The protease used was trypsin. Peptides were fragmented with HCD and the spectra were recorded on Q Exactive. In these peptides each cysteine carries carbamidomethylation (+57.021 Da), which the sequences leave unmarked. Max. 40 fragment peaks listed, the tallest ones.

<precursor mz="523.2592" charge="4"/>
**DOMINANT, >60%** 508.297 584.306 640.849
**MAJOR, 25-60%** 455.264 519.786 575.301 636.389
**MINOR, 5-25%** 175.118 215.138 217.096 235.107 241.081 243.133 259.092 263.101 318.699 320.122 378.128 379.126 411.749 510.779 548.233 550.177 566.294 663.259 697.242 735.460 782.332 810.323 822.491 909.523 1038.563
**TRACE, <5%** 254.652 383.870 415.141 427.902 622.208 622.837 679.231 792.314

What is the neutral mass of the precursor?
M = (m/z − 1.00728) × 4 = 2089.008 Da.

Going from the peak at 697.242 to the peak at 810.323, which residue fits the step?
Difference 113.081, in line with leucine or isoleucine (L/I) (residue mass 113.084).

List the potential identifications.
FDDFDGLLEESSVKPVHR
Match confidence: near certain

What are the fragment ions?
175.118 y1; 508.297 y4; 254.652 y4^2; 636.389 y5; 318.699 y5^2; 735.460 y6; 822.491 y7; 411.749 y7^2; 909.523 y8; 455.264 y8^2; 1038.563 y9; 519.786 y9^2; 584.306 y10^2; 640.849 y11^2; 263.101 b2; 378.128 b3; 697.242 b6; 810.323 b7; 510.779 y9-H2O^2; 575.301 y10-H2O^2; 622.208 b5-H2O; 679.231 b6-H2O; 792.314 b7-H2O; 235.107 a2; 782.332 a7; 215.138 int(LE-CO); 241.081 int(EE-H2O); 243.133 int(LE); 259.092 int(EE); 320.122 int(FDG)

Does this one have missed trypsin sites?
No missed cleavages.

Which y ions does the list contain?
y1, y4, y5, y6, y7, y8, y9, y10 and y11.

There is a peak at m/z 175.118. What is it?
The peak at m/z 175.118 belongs to y1, i.e. the last residue (R), charge 1+.